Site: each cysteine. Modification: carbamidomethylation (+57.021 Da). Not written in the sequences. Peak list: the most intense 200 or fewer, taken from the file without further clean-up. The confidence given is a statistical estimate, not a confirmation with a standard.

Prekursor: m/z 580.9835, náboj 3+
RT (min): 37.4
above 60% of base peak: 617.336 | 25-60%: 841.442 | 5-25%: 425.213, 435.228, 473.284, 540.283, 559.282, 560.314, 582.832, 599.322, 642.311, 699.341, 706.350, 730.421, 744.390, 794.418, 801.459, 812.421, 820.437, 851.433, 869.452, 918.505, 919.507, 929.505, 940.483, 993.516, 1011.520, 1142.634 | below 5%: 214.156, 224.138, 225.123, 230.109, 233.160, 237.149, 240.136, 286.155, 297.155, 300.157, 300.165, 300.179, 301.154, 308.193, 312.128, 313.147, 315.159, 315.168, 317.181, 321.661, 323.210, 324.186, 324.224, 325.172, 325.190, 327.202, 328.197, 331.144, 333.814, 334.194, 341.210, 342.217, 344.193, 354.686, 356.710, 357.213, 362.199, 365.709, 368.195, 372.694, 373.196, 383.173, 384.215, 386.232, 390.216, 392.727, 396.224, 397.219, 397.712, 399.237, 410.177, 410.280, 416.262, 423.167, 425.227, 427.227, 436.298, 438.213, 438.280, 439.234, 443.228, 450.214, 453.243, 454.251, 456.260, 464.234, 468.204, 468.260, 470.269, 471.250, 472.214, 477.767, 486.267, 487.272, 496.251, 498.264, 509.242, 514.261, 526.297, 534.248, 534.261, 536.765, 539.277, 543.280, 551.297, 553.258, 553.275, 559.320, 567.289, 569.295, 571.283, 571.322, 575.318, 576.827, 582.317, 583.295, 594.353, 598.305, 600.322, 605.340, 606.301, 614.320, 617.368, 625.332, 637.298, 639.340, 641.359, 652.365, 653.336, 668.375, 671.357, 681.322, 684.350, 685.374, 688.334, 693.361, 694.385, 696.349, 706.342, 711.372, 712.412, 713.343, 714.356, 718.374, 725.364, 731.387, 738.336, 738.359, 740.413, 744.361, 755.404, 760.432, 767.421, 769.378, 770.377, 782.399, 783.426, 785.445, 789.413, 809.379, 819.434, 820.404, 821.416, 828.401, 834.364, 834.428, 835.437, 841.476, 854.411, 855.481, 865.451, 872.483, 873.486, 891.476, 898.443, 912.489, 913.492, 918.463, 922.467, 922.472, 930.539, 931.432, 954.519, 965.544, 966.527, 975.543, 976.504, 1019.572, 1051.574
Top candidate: GTGGGLAGAGIGAAIGSGVAAR [very strong, 99%]
Molecular formula: C72H125N25O25
Precursor error: +0.5 ppm
Explained intensity: 48%
From protein: 17 kDa surface antigen (CCNA_01386, A0A0H3C987)
Location: 65-86
Residues the ladder does not order: G1-L6, V19-R22
Fragment assignments: 416.262 y(4) | 473.284 y(5) +G | 237.149 y(5)++ | 560.314 y(6) +S | 617.336 y(7) +G | 730.421 y(8) +I | 365.709 y(8)++ | 801.459 y(9) +A | 872.483 y(10) +A | 929.505 y(11) +G | 443.228 b(6) | 514.261 b(7) +A | 571.283 b(8) +G | 642.311 b(9) +A | 699.341 b(10) +G | 812.421 b(11) +I | 869.452 b(12) +G | 940.483 b(13) +A | 1011.520 b(14) +A | 300.165 y(3)-NH3 | 399.237 y(4)-NH3 | 456.260 y(5)-NH3 | 543.280 y(6)-NH3 | 599.322 y(7)-H2O | 712.412 y(8)-H2O | 356.710 y(8)-H2O++ | 912.489 y(11)-NH3 | 576.827 y(14)-H2O++ | 605.340 y(15)-H2O++ | 783.426 y(20)-NH3++ | 312.128 b(5)-H2O | 425.213 b(6)-H2O | 496.251 b(7)-H2O | 553.275 b(8)-H2O | 681.322 b(10)-H2O | 794.418 b(11)-H2O | 851.433 b(12)-H2O | 922.472 b(13)-H2O | 993.516 b(14)-H2O | 486.267 a(7) | 614.320 a(9) | 315.168 internal IGSG | 357.213 y(8)-H2O++ 13C | 600.322 y(7)-H2O 13C | 873.486 y(10) 13C | 913.492 y(11)-NH3 13C
Likely co-fragmented peptide: QIVIFPEGTR/2 at m/z 580.33, with 559.282 y(5) | 706.350 y(6) | 819.434 y(7) | 918.505 y(8)

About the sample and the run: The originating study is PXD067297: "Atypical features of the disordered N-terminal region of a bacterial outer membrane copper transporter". Sample origin: Caulobacter vibrioides NA1000. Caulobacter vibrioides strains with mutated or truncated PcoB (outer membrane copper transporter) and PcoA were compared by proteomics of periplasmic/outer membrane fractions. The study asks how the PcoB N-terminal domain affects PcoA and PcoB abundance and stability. Sample conditions: strain: NA1000; medium: PYE. For digestion, trypsin was used. Measurements were performed with timsTOF Pro as the instrument.